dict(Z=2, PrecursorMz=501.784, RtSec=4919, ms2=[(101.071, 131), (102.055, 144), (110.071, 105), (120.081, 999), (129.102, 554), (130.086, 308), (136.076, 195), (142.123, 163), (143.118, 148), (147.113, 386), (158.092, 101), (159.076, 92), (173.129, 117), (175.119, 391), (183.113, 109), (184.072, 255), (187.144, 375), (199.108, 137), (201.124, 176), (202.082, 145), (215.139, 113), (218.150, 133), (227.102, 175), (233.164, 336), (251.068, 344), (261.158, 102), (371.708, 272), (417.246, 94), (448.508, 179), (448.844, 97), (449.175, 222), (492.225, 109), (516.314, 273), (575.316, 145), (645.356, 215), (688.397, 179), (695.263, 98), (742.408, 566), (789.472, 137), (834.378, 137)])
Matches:
1. VGSAIQ(+0.98)GKGGK | very low, 35%
2. KDLEAAVQK via the M+1 peak | very low, 25%
Different peptides fit this precursor.
Precursor neutral mass: 1001.553 Da
Peak assignments (first sequence): 129.102 (a2), 130.086 (y1-NH3), 147.113 (y1), 261.158 (y3), 371.708 (b8 2+), 575.316 (y6), 688.397 (y7), 742.408 (b8)

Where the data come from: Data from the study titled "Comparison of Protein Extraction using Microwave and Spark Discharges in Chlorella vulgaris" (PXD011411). The sample material stems from Chlorella vulgaris. Protease for the digest: trypsin. Acquired on Q Exactive with HCD.